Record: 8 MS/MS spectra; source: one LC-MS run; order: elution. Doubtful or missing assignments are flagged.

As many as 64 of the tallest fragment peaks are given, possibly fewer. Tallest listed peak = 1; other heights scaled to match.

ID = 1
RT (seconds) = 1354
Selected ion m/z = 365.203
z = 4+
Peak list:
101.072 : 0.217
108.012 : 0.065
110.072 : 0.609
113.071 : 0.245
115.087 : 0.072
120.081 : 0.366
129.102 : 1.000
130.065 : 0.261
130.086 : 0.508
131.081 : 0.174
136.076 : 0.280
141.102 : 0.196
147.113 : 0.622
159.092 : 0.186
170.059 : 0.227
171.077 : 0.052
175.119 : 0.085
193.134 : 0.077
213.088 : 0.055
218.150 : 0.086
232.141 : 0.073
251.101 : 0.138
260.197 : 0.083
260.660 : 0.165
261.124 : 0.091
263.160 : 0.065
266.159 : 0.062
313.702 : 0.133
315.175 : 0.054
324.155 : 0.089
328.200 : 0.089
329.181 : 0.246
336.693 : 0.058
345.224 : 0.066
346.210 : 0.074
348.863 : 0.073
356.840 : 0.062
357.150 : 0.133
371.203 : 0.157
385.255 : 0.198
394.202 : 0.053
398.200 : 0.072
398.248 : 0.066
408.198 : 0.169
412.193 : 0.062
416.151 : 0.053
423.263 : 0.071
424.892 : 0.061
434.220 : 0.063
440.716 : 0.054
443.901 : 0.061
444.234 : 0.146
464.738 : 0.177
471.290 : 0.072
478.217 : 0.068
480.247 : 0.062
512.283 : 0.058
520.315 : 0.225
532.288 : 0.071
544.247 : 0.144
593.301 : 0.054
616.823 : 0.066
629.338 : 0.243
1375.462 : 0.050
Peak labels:
147.113  y1 +K
260.197  y2 +L
423.263  y3 +Y
520.315  y4 +P
260.660  y4^2+
616.823  y9^2+
443.901  y10^3+ +P
129.102  y1-18
130.086  y1-17
324.155  b3-17
101.072  Q immonium
110.072  H immonium
120.081  F immonium
136.076  Y immonium
Ranked matches:
1) KPDQHFK[Carbamidomethyl]PYLK: outside chance
2) KPDQH[Carbamidomethyl]FKPYLK: outside chance
3) K[Carbamidomethyl]PDQHFKPYLK: outside chance
4) KPD[Carbamidomethyl]QHFKPYLK: outside chance
Localization is not certain.
Neutral mass: 1456.783 Da

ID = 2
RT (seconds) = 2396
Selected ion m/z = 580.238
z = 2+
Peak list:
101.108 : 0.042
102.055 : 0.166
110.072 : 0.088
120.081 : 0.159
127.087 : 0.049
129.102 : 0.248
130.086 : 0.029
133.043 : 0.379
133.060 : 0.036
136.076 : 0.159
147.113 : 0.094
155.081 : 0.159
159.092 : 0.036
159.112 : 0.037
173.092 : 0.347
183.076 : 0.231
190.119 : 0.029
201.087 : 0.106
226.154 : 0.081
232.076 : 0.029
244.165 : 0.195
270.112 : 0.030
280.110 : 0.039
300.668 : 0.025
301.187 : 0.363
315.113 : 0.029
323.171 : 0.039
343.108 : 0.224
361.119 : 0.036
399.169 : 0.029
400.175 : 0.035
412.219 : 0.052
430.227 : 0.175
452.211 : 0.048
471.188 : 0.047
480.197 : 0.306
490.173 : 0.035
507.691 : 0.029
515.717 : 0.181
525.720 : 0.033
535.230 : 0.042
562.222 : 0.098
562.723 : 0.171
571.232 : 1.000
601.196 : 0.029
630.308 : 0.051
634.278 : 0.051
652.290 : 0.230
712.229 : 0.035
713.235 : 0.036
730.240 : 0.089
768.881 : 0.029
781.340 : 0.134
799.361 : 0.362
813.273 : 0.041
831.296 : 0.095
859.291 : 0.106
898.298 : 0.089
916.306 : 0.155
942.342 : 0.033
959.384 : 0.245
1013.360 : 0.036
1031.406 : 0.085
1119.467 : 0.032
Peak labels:
147.113  y1 +K
244.165  y2 +P
301.187  y3 +G
430.227  y4 +E
652.290  y6 +AE[Cation:Na]
799.361  y7 +F
959.384  y8 +C[Carbamidomethyl]
480.197  y8^2+
515.717  y9^2+ +A
201.087  b2 +EA
361.119  b3 +C[Carbamidomethyl]
730.240  b6 +FAE[Cation:Na]
859.291  b7 +E
916.306  b8 +G
1013.360  b9 +P
129.102  y1-18
130.086  y1-17
226.154  y2-18
412.219  y4-18
634.278  y6-18
781.340  y7-18
471.188  y8-18^2+
183.076  b2-18
343.108  b3-18
490.173  b4-18
712.229  b6-18
898.298  b8-18
102.055  a1
173.092  a2
831.296  a7
571.232  precursor-18^2+
127.087  int(GP-28)
155.081  int(GP)
232.076  int(AC[Carbamidomethyl])
101.108  K immonium
120.081  F immonium
133.043  C(cam) immonium
Ranked matches:
1) EAC[Carbamidomethyl]FAEEGPK, carrying a sodium ion in place of a proton (+21.982 Da) at an undetermined site: probable
Neutral mass: 1158.461 Da

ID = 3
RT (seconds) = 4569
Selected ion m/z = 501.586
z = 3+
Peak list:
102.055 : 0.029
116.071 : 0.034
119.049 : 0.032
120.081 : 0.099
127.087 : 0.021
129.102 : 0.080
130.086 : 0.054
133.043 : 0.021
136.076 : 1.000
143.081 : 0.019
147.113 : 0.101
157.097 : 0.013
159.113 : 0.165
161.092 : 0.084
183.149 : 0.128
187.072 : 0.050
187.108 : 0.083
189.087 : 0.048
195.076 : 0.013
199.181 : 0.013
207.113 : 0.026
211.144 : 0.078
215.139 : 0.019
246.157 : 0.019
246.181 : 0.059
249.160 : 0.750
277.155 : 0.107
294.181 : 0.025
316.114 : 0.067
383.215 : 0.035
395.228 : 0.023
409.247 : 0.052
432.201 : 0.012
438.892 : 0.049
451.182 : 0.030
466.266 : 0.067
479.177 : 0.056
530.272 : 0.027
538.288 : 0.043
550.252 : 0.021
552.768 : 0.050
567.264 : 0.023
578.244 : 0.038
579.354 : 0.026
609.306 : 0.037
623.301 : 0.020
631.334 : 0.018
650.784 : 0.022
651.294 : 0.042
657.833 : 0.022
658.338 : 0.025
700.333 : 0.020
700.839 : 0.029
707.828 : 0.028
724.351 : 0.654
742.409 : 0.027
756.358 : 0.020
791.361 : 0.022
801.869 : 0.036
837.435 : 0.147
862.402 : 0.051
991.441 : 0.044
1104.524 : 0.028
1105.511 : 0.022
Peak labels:
246.157  y2 +RA
383.215  y3 +H
631.334  y5 +TF
791.361  y6 +C[Carbamidomethyl]
862.402  y7 +A
991.441  y8 +E
1104.524  y9 +L
552.768  y9^2+
609.306  y10^2+ +L
657.833  y11^2+ +P
438.892  y11^3+
189.087  b2 +TS
161.092  a2
102.055  E immonium
120.081  F immonium
133.043  C(cam) immonium
658.338  y11^2+ 13C
Ranked matches:
1) TSPLLEAC[Carbamidomethyl]TFHRA: probable
Modifications: carbamidomethylation on C8; Cleavages seen: 9 of 12; Neutral mass: 1501.736 Da; Stretches of unproven order: T1-S2, T9-F10, R12-A13

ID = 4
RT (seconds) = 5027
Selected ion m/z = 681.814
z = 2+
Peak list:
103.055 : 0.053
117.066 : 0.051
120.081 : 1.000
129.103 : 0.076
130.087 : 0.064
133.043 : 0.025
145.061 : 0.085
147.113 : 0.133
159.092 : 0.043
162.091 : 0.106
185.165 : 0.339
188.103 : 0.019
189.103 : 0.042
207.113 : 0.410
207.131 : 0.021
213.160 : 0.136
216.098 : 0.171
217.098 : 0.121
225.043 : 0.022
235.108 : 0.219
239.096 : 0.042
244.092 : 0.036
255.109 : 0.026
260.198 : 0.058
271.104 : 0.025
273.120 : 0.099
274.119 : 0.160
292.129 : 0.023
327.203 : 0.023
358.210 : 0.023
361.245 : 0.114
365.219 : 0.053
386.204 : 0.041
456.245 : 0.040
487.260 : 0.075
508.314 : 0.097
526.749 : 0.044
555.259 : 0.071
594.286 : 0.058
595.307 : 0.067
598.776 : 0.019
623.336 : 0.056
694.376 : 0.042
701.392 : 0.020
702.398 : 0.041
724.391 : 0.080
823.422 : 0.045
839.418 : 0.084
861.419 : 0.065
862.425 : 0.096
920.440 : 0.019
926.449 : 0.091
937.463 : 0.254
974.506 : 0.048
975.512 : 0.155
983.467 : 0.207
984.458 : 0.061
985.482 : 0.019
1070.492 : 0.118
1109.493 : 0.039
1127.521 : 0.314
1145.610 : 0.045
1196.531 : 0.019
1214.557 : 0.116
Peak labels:
147.113  y1 +K
260.198  y2 +L
361.245  y3 +T
508.314  y4 +F
623.336  y5 +D
724.391  y6 +T
839.418  y7 +D
926.449  y8 +S
983.467  y9 +G
1070.492  y10 +S
1127.521  y11 +G
1214.557  y12 +S
235.108  b2 +FS
292.129  b3 +G
129.103  y1-18
130.087  y1-17
526.749  y10-18^2+
555.259  y11-18^2+
1196.531  y12-18
598.776  y12-18^2+
217.098  b2-18
274.119  b3-18
207.113  a2
117.066  int(SG-28)
145.061  int(SG)
120.081  F immonium
Ranked matches:
1) FSGSGSDTDFTLK at M+1: secure
Modifications: none; Cleavages seen: 12 of 12; Neutral mass: 1361.613 Da (M+1 peak); Stretches of unproven order: none

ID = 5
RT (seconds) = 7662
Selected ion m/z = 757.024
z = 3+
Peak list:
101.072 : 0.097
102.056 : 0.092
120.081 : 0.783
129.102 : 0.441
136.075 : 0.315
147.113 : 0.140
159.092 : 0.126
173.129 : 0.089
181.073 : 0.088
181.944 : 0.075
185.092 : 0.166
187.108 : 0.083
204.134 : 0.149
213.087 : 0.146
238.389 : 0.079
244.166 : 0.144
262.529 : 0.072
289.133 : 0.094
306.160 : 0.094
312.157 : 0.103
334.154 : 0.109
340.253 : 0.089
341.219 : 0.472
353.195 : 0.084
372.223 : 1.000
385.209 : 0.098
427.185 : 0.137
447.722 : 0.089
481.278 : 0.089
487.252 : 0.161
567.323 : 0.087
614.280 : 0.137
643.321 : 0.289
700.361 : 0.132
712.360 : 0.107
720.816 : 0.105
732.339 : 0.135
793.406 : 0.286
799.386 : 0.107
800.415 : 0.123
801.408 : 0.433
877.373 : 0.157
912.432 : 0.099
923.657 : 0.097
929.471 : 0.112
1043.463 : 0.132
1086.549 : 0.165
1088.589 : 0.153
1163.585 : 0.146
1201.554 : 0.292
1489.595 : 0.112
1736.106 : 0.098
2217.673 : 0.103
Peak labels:
147.113  y1 +K
204.134  y2 +G
372.223  y4 +PA
487.252  y5 +D
700.361  y7 +NV
801.408  y8 +T
929.471  y9 +Q
334.154  b2 +WF
129.102  y1-18
187.108  y2-17
912.432  y9-17
306.160  a2
312.157  int(VDP)
101.072  Q immonium
102.056  E immonium
120.081  F immonium
159.092  W immonium
Ranked matches:
1) WFKN[Deamidated]GNELSDFQTNVDPAGK at M+1: favoured
2) WFKNGN[Deamidated]ELSDFQTNVDPAGK at M+1: outside chance
Neutral mass: 2268.050 Da (M+1 peak)

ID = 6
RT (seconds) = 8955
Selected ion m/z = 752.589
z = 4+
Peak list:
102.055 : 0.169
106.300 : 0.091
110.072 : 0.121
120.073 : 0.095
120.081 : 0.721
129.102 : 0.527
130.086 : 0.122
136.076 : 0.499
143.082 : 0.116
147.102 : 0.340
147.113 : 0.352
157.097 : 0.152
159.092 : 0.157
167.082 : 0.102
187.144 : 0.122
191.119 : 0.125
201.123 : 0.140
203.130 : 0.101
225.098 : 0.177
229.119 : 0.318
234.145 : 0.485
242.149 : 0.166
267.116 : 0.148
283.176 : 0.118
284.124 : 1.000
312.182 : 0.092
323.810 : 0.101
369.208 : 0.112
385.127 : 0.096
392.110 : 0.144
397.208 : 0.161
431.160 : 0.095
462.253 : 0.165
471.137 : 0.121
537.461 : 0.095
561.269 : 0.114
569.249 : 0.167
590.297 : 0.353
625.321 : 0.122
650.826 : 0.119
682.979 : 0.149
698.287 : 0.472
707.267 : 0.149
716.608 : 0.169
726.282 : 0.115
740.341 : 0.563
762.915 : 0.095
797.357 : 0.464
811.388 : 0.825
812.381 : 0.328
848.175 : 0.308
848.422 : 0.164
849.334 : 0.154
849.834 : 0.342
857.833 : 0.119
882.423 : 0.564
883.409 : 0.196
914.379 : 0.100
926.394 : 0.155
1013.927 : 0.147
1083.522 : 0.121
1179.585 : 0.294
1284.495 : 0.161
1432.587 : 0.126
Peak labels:
147.113  y1 +K
234.145  y2 +S
462.253  y4 +VE
625.321  y5 +Y
740.341  y6 +D
811.388  y7 +A
882.423  y8 +A
1179.585  y11 +PSL
590.297  y11^2+
225.098  b2 +SH
385.127  b3 +C[Carbamidomethyl]
569.249  b5 +LA
698.287  b6 +E
797.357  b7 +V
926.394  b8 +E
1284.495  b11 +NDE
857.833  b15^2+
914.379  b16^2+ +L
129.102  y1-18
130.086  y1-17
707.267  b12-18^2+
849.334  b15-17^2+
143.082  int(AA)
201.123  int(SL)
229.119  int(EV)
284.124  int(PAD)
392.110  int(DEM[Oxidation])
397.208  int(PADL)
431.160  int(M[Oxidation]PAD)
102.055  E immonium
110.072  H immonium
136.076  Y immonium
849.834  b15-17^2+ 13C
Ranked matches:
1) SHC[Carbamidomethyl]LAEVENDEM[Oxidation]PADLPSLAADYVESK at M+1: probable
2) SHC[Carbamidomethyl]LAEVENDEMP[Oxidation]ADLPSLAADYVESK at M+1: outside chance
Localization is not certain.
Modifications: carbamidomethylation on C3 and oxidation on M12; Cleavages seen: 16 of 26; Neutral mass: 3006.327 Da (M+1 peak); Stretches of unproven order: S1-H2, L4-A5, N9-E11, M12-D15, P17-L19, V24-E25

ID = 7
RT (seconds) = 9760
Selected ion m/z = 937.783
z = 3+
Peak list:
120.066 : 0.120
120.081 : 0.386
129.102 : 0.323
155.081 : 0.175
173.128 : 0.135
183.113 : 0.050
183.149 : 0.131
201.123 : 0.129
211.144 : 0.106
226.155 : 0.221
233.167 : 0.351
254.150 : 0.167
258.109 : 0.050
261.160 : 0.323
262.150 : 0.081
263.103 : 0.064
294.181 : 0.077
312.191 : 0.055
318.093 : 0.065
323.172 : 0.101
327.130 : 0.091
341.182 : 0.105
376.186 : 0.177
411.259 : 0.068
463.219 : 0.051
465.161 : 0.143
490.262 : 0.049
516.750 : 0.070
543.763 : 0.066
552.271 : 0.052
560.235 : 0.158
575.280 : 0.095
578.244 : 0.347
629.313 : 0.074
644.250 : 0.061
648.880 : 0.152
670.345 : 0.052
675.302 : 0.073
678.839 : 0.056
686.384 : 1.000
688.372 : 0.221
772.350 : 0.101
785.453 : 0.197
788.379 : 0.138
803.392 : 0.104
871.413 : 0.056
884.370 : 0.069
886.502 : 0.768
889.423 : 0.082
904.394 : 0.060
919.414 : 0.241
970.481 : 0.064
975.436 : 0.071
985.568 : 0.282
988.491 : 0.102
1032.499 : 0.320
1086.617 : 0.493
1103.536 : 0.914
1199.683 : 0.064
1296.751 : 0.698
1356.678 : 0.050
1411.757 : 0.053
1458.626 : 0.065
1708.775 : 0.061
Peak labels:
120.066  y1 +T
1708.775  y16
226.155  b2 +KP
772.350  b7
919.414  b8 +F
1032.499  b9 +L
516.750  b9^2+
1103.536  b10 +A
552.271  b10^2+
629.313  b12^2+ +PG
1356.678  b13 +V
678.839  b13^2+
543.763  b10-17^2+
254.150  int(PGV)
341.182  int(PGVS)
376.186  int(DFL)
463.219  int(SFID)
575.280  int(PGVSSF)
644.250  int(PSENTD)
120.081  F immonium
Ranked matches:
1) KPSENTDFLAPGVSSFIDSNQQESIT: probable
Modifications: none; Cleavages seen: 8 of 25; Neutral mass: 2810.327 Da; Stretches of unproven order: K1-P2, S3-D7, P11-G12, S14-I25

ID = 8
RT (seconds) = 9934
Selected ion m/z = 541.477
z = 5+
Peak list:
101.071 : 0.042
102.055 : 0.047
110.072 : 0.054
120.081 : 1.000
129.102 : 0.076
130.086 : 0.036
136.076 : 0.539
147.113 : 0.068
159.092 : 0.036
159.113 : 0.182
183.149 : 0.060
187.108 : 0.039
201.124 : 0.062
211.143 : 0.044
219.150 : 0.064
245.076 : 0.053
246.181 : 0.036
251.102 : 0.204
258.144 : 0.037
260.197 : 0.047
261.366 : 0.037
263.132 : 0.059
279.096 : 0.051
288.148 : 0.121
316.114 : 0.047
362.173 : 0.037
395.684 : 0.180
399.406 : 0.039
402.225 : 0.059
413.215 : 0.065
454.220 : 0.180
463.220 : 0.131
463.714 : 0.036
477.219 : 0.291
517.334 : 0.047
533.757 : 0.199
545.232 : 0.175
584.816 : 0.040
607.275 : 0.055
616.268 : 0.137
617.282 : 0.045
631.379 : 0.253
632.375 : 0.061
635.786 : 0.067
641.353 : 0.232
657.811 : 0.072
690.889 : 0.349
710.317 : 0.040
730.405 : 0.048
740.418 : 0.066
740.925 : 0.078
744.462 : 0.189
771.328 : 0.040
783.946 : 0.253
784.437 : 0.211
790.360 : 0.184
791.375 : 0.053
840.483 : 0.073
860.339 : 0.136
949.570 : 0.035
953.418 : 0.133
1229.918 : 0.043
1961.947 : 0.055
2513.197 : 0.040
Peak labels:
147.113  y1 +K
413.215  y3 +HE
584.816  y9^2+
641.353  y10^2+ +L
690.889  y11^2+ +V
740.418  y12^2+ +V
783.946  y13^2+ +S
840.483  y14^2+ +L
288.148  b2 +RM
545.232  b4 +PC[Carbamidomethyl]
616.268  b5 +A
860.339  b7 +ED
129.102  y1-18
130.086  y1-17
258.144  y2-18
316.114  int(AED)
102.055  E immonium
110.072  H immonium
136.076  Y immonium
740.925  y12^2+ 13C
Ranked matches:
1) RMPC[Carbamidomethyl]AEDYLSVVLNRLC[Carbamidomethyl]VLHEK at M+1: secure
Modifications: carbamidomethylation on C4 and carbamidomethylation on C17; Cleavages seen: 12 of 21; Neutral mass: 2702.349 Da (M+1 peak); Stretches of unproven order: R1-M2, P3-C4, E6-D7, N14-L19, H20-E21

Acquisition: Species of origin: Macaca mulatta. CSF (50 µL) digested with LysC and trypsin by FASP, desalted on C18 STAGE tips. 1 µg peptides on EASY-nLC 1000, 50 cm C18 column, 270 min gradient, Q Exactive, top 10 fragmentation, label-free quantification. The peptides come from proteins digested with trypsin. Spectra from Q Exactive, fragmentation method HCD.